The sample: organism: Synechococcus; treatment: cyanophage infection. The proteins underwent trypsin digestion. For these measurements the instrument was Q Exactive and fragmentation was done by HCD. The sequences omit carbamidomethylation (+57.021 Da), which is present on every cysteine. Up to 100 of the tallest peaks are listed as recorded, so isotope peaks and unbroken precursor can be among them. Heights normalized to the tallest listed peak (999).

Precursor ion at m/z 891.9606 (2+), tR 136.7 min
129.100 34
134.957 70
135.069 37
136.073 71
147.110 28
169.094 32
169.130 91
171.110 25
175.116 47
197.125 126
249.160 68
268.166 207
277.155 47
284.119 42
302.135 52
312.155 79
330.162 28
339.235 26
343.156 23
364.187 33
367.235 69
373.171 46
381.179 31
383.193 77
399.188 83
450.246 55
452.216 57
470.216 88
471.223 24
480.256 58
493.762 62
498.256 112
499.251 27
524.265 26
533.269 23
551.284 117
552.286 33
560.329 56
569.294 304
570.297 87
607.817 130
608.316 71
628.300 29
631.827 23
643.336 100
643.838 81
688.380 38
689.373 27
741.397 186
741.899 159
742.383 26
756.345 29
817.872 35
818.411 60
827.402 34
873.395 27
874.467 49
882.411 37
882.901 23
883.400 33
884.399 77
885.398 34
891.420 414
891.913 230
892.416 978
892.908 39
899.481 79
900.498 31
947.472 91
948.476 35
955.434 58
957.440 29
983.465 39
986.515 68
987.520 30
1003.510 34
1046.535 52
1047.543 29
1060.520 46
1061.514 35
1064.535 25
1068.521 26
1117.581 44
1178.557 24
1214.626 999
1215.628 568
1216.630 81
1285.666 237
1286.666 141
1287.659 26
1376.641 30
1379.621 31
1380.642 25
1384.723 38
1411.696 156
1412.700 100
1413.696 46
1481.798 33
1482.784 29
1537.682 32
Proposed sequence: VSDPVAPAVEEETGAAIK [99%]
Calculated mass: 1781.9047 Da | Precursor error: +1.1 ppm | Matched intensity: 49% | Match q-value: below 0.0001 | Precursor neutral mass: 1781.907 Da | Order not fixed by the main ion series: V1-D3, E12-K18
Matched peaks:
b2-H2O	169.094
internal PVA	268.166
b3-H2O	284.119
b3	302.135
internal DPV	312.155
b4-H2O	381.179
internal DPVA	383.193
b4	399.188
b5	498.256
b6-H2O	551.284
b6-H2O M+1	552.286
b6	569.294
b6 M+1	570.297
y12(2+)	607.817
y12(2+) M+1	608.316
y13(2+)	643.336
y13(2+) M+1	643.838
y7	689.373
y15(2+)	741.397
y15(2+) M+1	741.899
y9	947.472
y9 M+1	948.476
y10	1046.535
y10 M+1	1047.543
y11	1117.581
y12	1214.626
y12 M+1	1215.628
y12 M+2	1216.630
y13	1285.666
y13 M+1	1286.666
y13 M+2	1287.659
y14	1384.723
y15	1481.798